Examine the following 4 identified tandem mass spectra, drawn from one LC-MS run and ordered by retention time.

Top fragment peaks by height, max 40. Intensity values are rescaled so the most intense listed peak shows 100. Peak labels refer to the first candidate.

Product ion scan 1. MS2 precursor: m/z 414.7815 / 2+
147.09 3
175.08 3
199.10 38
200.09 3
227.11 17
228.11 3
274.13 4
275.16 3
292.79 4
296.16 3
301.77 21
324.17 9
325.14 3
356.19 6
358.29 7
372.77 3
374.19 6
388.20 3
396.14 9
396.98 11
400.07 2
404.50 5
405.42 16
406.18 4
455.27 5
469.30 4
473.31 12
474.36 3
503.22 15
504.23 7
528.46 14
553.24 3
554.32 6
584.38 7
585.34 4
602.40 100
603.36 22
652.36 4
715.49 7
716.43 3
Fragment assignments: 602.40 -> y5, 199.10 -> a2, 603.36 -> y5 isotope, 301.77 -> y5^2+, 227.11 -> b2, 473.31 -> y4, 584.38 -> y5-H2O, 358.29 -> y6^2+, 715.49 -> y6, 374.19 -> y3, 356.19 -> b3, 554.32 -> b5, 455.27 -> b4, 474.36 -> y4 isotope, 275.16 -> y2, 147.09 -> y1, 716.43 -> y6 isotope
Candidate sequences: {"LIEVVKK": "90%"}

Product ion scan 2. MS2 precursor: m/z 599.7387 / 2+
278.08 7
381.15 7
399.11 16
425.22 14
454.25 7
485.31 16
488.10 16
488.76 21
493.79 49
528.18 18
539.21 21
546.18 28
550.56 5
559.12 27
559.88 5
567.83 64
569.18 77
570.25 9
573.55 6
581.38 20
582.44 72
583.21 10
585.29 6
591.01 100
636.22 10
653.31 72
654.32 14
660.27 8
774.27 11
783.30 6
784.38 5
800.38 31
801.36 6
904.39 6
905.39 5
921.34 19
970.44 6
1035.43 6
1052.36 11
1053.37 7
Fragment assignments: 591.01 -> precursor-H2O^2+, 653.31 -> y5, 493.79 -> y7^2+, 800.38 -> y6, 546.18 -> b4, 539.21 -> y4, 921.34 -> b7, 528.18 -> b4-H2O, 399.11 -> b3, 654.32 -> y5 isotope, 425.22 -> y3, 774.27 -> b6, 1052.36 -> b8, 636.22 -> y5-NH3, 660.27 -> b5, 278.08 -> y2, 381.15 -> b3-H2O, 1053.37 -> b8 isotope, 904.39 -> b7-NH3, 1035.43 -> b8-NH3, 783.30 -> y6-NH3, 801.36 -> y6 isotope
Candidate sequences: {"(pyro)-QTWM(ox)NNM(ox)MK": "95%", "(pyro)-QTWM(ox)NNMM(ox)K": "5%"}

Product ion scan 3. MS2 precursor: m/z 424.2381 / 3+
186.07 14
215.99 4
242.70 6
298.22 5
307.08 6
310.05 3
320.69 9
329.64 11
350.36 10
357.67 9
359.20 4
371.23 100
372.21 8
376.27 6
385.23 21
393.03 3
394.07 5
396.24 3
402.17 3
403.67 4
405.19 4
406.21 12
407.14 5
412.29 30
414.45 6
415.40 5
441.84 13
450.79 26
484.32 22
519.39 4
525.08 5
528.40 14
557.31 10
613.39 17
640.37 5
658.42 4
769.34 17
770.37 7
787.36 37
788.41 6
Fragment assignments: 371.23 -> y3, 787.36 -> b7, 450.79 -> b8^2+, 484.32 -> y4, 385.23 -> b7-H2O^2+, 613.39 -> y5, 769.34 -> b7-H2O, 528.40 -> y9^2+, 186.07 -> y3^2+, 441.84 -> b8-H2O^2+, 329.64 -> b6^2+, 557.31 -> b5, 320.69 -> b6-H2O^2+, 357.67 -> y6^2+, 372.21 -> y3 isotope, 414.45 -> y7^2+, 242.70 -> y4^2+, 788.41 -> b7 isotope, 640.37 -> b6-H2O, 658.42 -> b6, 215.99 -> b2, 519.39 -> y9-H2O^2+
Candidate sequences: {"NTVEITELPVR": "99%"}

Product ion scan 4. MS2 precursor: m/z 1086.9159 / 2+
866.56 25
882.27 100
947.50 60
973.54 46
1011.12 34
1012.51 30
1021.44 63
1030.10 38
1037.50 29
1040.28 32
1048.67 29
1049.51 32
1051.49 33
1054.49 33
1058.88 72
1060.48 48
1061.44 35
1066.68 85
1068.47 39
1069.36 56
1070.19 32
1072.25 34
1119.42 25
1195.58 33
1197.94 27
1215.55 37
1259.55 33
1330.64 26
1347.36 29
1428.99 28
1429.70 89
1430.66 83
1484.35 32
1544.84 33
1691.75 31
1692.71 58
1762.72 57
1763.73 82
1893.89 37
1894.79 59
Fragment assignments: 1429.70 -> b12, 1430.66 -> b12 isotope, 1762.72 -> b15, 1893.89 -> b16, 1215.55 -> b10, 1544.84 -> b13, 1691.75 -> b14, 1330.64 -> b11
Candidate sequences: {"YFAESDEEEDDVDFAMFN": "90%"}

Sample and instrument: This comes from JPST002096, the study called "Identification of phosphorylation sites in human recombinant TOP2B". Organism(s): Homo sapiens. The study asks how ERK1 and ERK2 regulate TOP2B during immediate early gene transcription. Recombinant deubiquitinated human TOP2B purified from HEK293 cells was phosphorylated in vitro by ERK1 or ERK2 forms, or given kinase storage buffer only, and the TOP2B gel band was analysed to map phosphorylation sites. Conditions of this sample: strain: HEK293 (protein source); material: recombinant deubiquitinated TOP2B protein, gel band; treatment: none (ERK storage buffer); method: nano C18 LC-MS/MS, LTQ-Orbitrap Velos Pro, CID top-10. Digestion of the proteins employed trypsin. The spectra were recorded with CID fragmentation. Fragment masses are of low resolution, good to about 0.5 m/z.